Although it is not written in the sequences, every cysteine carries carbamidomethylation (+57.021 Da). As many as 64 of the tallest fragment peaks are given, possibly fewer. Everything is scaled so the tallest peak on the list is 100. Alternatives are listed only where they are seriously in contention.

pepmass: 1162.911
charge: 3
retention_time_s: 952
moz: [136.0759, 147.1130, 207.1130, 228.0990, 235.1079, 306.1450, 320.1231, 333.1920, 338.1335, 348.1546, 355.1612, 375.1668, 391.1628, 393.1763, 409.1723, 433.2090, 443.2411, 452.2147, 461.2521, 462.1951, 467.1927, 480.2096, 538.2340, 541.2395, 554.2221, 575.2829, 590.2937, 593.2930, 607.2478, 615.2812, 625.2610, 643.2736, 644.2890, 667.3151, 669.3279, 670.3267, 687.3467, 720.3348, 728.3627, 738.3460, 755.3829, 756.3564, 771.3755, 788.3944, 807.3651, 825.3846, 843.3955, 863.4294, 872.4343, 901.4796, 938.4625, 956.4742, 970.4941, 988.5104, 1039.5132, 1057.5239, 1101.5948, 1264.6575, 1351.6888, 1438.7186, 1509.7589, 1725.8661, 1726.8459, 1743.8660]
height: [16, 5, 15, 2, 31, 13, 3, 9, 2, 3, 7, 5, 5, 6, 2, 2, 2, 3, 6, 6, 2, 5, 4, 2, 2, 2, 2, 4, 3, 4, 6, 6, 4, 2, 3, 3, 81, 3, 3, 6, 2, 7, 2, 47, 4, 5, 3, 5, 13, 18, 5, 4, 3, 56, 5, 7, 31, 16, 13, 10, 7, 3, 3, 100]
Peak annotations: 147.1130 = y1, 333.1920 = y2, 461.2521 = y3, 590.2937 = y4, 687.3467 = y5, 788.3944 = y6, 901.4796 = y7, 988.5104 = y8, 1101.5948 = y9, 1264.6575 = y10, 1351.6888 = y11, 1438.7186 = y12, 1509.7589 = y13, 755.3829 = y13^2, 443.2411 = y3-H2O, 670.3267 = y5-NH3, 970.4941 = y8-H2O, 1725.8661 = b17-H2O, 1743.8660 = precursor^2, 207.1130 = YA-CO internal, 235.1079 = YA internal, 306.1450 = YAA internal, 320.1231 = SSY-H2O internal, 338.1335 = SSY internal, 355.1612 = PEQ internal, 393.1763 = YAAS internal, 409.1723 = ASSY internal, 541.2395 = PEQW internal, 136.0759 = imm Y
Proposed peptide: AKAGVETTTPSKQSN(+0.98)NKYAASSYLSLTPEQWK
Match confidence: 30%
Next best: AKAGVETTTPSKQSNNKYAASSYLSLTPEQWK picked at isotope +1 [25%]; AKAGVETTTPSKQ(+0.98)SNNKYAASSYLSLTPEQWK [20%]; AKAGVETTTPSKQSNN(+0.98)KYAASSYLSLTPEQWK [15%]

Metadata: organism=Homo sapiens. The data were collected using HCD fragmentation.